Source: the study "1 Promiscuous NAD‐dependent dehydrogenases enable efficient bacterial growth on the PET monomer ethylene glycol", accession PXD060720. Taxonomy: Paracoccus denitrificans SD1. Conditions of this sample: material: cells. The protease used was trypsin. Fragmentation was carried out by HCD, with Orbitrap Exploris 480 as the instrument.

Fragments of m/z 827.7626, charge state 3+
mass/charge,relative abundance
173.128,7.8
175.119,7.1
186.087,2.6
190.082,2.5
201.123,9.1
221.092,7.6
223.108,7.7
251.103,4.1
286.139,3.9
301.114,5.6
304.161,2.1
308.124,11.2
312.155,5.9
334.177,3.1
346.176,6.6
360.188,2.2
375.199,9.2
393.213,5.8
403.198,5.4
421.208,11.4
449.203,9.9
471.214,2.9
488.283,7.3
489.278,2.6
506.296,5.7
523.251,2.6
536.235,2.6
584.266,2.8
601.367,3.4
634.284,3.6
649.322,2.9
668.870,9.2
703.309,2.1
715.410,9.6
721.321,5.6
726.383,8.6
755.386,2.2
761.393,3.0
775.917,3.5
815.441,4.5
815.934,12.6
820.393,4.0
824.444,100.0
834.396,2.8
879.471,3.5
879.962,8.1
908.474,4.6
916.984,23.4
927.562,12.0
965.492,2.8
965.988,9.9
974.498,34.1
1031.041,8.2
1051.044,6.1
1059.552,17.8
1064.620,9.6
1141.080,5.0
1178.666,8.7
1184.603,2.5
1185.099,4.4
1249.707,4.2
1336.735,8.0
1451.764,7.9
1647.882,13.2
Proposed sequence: LSYGLDGQPVDSANHVLNLLAER
Certainty: almost certain
Close rivals: none found
Mods: none
Molecular formula: C108H173N31O36
Share of listed intensity explained: 92%
Cleavages seen: 20 of 22
From protein: TonB-dependent receptor (Pden_1368, A1B1S5)
Observed mass: 2480.266 Da
What each peak is: 175.119 -> y1, 304.161 -> y2, 375.199 -> y3, 488.283 -> y4, 601.367 -> y5, 715.410 -> y6, 927.562 -> y8, 1064.620 -> y9, 1178.666 -> y10, 1249.707 -> y11, 1336.735 -> y12, 668.870 -> y12^2, 1451.764 -> y13, 726.383 -> y13^2, 775.917 -> y14^2, 1647.882 -> y15, 824.444 -> y15^2, 916.984 -> y17^2, 974.498 -> y18^2, 1031.041 -> y19^2, 1059.552 -> y20^2, 1141.080 -> y21^2, 1184.603 -> y22^2, 201.123 -> b2, 421.208 -> b4, 649.322 -> b6, 834.396 -> b8, 815.441 -> y15-H2O^2, 815.934 -> y15-NH3^2, 879.471 -> y16-H2O^2, 879.962 -> y16-NH3^2, 908.474 -> y17-NH3^2, 965.492 -> y18-H2O^2, 965.988 -> y18-NH3^2, 1051.044 -> y20-NH3^2, 346.176 -> b3-H2O, 403.198 -> b4-H2O, 173.128 -> a2, 393.213 -> a4, 186.087 -> internal GQ, 221.092 -> internal YG, 223.108 -> internal SY-CO, 251.103 -> internal SY, 286.139 -> internal GLD, 301.114 -> internal DGQ, 308.124 -> internal SYG, 312.155 -> internal PVD, 334.177 -> internal YGL, 449.203 -> internal YGLD, 584.266 -> internal PVDSAN, 1185.099 -> y22^2 iso1